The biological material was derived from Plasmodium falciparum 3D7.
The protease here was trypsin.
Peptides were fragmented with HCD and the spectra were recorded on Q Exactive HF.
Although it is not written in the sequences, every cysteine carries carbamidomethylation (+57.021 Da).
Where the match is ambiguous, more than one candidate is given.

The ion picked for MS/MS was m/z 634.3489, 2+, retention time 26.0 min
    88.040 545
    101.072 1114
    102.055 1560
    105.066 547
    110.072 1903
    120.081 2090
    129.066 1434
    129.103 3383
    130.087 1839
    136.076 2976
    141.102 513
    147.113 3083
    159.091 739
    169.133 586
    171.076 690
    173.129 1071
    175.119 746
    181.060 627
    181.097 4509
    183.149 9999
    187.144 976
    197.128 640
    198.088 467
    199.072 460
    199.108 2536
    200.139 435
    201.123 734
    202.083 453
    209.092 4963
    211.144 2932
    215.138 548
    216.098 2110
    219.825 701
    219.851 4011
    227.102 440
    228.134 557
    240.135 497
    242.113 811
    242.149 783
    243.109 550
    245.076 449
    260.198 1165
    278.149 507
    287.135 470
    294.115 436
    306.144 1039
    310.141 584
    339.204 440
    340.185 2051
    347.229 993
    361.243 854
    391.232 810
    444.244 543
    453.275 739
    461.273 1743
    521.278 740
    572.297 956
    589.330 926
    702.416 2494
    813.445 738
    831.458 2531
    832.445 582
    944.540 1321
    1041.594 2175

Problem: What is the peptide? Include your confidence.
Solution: EPPIELQNSLK 99%

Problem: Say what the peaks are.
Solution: 209.092 b2-H2O; 129.103 y1-H2O; 147.113 y1; 199.108 a2; 831.458 y7; 702.416 y6; 1041.594 y9; 340.185 internal-PIE; 130.087 y1-NH3; 461.273 y4; 102.055 a1; 944.540 y8; 260.198 y2; 101.072 immonium Q; 306.144 b3-H2O; 347.229 y3; 589.330 y5; 813.445 y7-H2O; 444.244 y4-NH3; 227.102 b2

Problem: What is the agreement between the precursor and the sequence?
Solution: Theory gives m/z 634.3483; the error is then +1.0 ppm.

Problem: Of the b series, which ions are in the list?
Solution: b2.

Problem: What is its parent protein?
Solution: Heat shock protein 101 (PF3D7_1116800, Q8IIJ8), residues 524 to 534.

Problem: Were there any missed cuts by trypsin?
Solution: It has none.